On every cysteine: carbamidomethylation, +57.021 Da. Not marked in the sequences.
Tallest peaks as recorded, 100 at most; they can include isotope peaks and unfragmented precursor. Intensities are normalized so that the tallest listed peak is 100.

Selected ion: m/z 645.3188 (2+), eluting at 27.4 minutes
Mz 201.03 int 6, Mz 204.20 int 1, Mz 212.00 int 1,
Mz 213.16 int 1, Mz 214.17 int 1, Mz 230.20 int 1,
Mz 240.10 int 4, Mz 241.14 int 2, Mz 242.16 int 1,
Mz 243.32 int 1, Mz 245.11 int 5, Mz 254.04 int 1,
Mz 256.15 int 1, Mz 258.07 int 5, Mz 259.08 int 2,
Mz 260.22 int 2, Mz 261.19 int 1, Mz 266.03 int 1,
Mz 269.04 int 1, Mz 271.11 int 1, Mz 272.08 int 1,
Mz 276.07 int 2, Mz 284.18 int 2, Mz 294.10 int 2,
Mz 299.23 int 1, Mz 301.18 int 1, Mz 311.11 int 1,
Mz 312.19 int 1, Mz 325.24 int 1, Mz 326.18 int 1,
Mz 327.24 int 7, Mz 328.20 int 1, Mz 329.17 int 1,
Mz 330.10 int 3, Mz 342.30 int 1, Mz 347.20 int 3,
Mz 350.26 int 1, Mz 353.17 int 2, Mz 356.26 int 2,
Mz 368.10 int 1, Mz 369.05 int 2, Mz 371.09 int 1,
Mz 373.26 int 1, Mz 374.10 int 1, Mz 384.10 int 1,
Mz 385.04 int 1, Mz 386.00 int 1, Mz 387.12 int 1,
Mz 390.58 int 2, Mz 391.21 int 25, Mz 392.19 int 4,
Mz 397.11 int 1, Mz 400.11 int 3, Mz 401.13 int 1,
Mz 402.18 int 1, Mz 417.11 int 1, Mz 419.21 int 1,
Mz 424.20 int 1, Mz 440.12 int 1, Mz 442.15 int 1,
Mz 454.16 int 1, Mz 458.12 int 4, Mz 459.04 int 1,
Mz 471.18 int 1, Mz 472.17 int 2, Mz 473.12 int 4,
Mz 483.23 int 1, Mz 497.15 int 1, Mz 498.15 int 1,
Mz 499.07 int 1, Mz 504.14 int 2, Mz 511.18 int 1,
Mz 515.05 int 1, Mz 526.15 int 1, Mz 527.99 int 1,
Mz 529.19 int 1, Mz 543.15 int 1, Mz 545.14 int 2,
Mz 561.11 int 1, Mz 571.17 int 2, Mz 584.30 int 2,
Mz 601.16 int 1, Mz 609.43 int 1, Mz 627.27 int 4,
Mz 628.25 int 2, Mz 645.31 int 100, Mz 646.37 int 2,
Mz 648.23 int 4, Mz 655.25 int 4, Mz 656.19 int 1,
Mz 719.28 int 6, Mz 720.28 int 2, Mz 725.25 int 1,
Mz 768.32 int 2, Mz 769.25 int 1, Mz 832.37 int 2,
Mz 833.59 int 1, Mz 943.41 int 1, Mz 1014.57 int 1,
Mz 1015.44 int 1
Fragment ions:
| m/z | ion |
|---|---|
| 294.10 | y(2) +M(ox)K |
| 391.21 | y(3) +P |
| 504.14 | y(4) +I |
| 648.23 | y(6) +SG |
| 719.28 | y(7) +A |
| 832.37 | y(8) +I |
| 201.03 | b(2) +AE |
| 330.10 | b(3) +E |
| 458.12 | b(4) +Q |
| 571.17 | b(5) +I |
| 276.07 | y(2)-H2O |
| 943.41 | y(9)-NH3 |
| 440.12 | b(4)-H2O |
| 768.32 | b(8)-H2O |
| 392.19 | y(3) 13C |
| 459.04 | b(4) 13C |
| 720.28 | y(7) 13C |
Suggested sequence: AEEQIASGIPM(ox)K
Conf.: highly likely
PTMs: oxidation on M11 | Precursor error: -7.9 ppm | Matched intensity: 24% | Cleavages seen: 8 of 11 | Taxon: Bacillus subtilis

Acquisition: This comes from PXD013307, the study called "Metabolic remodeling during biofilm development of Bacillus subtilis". Material from Bacillus subtilis subsp. subtilis NCIB 3610 = ATCC 6051 = DSM 10 was analysed. The sample: strain: NCIB 3610; material: pellicle biofilm cells; time: 32 h. The digest was prepared with trypsin. Fragmented by HCD. Expect fragment mass errors of up to 0.5 m/z.